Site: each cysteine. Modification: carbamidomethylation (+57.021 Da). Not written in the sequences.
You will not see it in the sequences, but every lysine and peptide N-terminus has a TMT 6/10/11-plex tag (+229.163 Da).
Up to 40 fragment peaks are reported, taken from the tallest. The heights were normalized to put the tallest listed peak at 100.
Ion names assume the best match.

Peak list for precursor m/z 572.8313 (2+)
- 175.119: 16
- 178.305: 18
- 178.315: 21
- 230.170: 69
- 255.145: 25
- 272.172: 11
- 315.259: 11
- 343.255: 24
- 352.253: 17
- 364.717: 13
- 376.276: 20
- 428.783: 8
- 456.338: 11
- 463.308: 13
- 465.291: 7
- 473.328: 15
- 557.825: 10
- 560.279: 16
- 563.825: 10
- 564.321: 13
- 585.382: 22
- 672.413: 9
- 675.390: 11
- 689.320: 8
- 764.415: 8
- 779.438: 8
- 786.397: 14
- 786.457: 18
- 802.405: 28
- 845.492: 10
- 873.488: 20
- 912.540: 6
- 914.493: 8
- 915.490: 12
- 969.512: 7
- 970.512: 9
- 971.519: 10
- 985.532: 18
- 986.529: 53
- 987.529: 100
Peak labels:
y1 175.12
y2 272.17
y5 560.28
y6 689.32
y7 802.41
b1 343.26
b2 456.34
b3 585.38
b4 672.41
b5 786.46
b6 873.49
y2-NH3 255.15
a1 315.26
a6 845.49
precursor-H2O²⁺ 563.83
precursor-NH3²⁺ 564.32
intact tag 230.17
Putative IDs: {"LLESNSPR": "very high, 99%"}
Molecular formula: C46[13C]4H86N13[15N]O16
Precursor error: +2.6 ppm
Bond coverage: 7 of 7
Neutral mass: 1143.648 Da

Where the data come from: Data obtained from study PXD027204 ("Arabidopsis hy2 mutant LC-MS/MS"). Sample from Arabidopsis thaliana. Experimental condition: strain: Col-4; material: seedlings; genotype: wild type; medium: half-strength Murashige and Skoog, 1% sucrose, agar; fraction: 5. Enzyme used for proteolysis: trypsin. Fragmentation by HCD; spectra measured on Orbitrap Fusion Lumos.